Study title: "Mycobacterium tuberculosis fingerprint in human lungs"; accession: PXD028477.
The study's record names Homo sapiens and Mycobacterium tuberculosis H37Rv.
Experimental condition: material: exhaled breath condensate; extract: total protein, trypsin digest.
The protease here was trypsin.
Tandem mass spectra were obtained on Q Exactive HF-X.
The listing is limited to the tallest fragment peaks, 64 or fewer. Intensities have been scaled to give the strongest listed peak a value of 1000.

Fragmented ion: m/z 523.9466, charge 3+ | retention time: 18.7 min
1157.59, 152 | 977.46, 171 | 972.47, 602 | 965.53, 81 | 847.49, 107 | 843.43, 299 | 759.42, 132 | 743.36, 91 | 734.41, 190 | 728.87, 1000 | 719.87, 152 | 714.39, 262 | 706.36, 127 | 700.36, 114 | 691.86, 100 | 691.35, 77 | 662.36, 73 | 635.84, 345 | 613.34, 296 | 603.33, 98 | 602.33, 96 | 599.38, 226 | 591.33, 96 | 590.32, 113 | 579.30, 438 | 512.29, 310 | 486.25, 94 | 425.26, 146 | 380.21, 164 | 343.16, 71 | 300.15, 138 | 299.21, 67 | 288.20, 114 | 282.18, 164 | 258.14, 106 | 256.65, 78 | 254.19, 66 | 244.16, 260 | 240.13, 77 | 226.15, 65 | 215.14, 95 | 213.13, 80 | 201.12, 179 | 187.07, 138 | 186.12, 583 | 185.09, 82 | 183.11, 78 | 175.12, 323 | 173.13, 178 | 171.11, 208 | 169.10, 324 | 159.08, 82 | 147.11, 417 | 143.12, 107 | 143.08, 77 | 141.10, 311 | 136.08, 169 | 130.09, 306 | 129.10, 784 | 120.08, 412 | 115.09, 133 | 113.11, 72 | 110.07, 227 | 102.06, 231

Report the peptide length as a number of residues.
Peptide length = 13 residues.

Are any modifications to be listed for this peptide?
Yes; carbamidomethylation on K5.

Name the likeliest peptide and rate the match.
{"IGEIK(+57.02)EETTSHLR": 0.90}

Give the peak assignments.
728.87,y_12++
972.47,y_8+
579.30,y_9++
635.84,y_10++
175.12,y_1+
512.29,y_4+
843.43,y_7+
613.34,y_5+
714.39,y_6+
102.06,imm. E
110.07,imm. H
171.11,b_2+
719.87,y_12-H2O++
1157.59,y_9+
425.26,y_3+
187.07,internal-GE
300.15,b_3+
288.20,y_2+
700.36,y_11++
143.12,a_2+
691.86,y_11-H2O++ iso1
486.25,y_12+++
159.08,internal-GE-CO
213.13,y_3++
256.65,y_4++
691.35,y_11-H2O++
299.21,internal-IK(+57.02)